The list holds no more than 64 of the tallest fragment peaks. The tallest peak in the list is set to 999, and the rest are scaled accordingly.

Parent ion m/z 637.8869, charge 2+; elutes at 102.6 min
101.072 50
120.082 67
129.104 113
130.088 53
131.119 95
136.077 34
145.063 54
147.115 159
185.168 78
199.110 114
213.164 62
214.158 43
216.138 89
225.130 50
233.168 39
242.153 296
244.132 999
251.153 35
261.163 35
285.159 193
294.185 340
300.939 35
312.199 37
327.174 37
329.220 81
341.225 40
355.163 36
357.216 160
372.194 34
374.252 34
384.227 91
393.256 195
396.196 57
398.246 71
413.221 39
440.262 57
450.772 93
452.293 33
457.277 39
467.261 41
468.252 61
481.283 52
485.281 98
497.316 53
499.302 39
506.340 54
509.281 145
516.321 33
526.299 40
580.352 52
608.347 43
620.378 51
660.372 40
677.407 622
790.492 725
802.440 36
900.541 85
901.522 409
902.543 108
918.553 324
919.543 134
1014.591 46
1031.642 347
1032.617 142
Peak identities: 101.07: imm Q, 120.08: imm F, 129.10: y_1-H2O, 130.09: y_1-NH3, 145.06: b_2, 147.12: y_1, 185.17: VL-CO internal, 213.16: VL internal, 214.16: LQ-CO internal, 216.14: a_3, 242.15: LQ internal, 244.13: b_3, 285.16: LGN internal, 294.19: y_2, 329.22: a_4, 341.23: VLQ internal, 357.22: b_4, 384.23: GNIV internal, 393.26: y_3, 398.25: GVLQ internal, 413.22: QLGN internal, 467.26: b_5-H2O, 468.25: b_5-NH3, 485.28: b_5, 506.34: y_4, 516.32: y_9++, 580.35: b_6-H2O, 620.38: y_5, 660.37: y_6-NH3, 677.41: y_6, 790.49: y_7, 901.52: y_8-NH3, 918.55: y_8, 1031.64: y_9
Sequence: SGVLQLGNIVFK (firm, 99%)
Mods: none
Precursor mass error: +15.5 ppm
Protein match: Myosin-9 (MYH9, P35579)
Position in protein: 344-355
Species: Homo sapiens

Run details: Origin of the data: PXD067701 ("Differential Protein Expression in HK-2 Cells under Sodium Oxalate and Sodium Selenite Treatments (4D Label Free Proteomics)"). The sample analysed here came from Homo sapiens. The sample: strain: HK-2; material: cells; treatment: sodium oxalate. Digestion of the proteins employed trypsin. The instrument in this experiment was Q Exactive; ions were fragmented by HCD.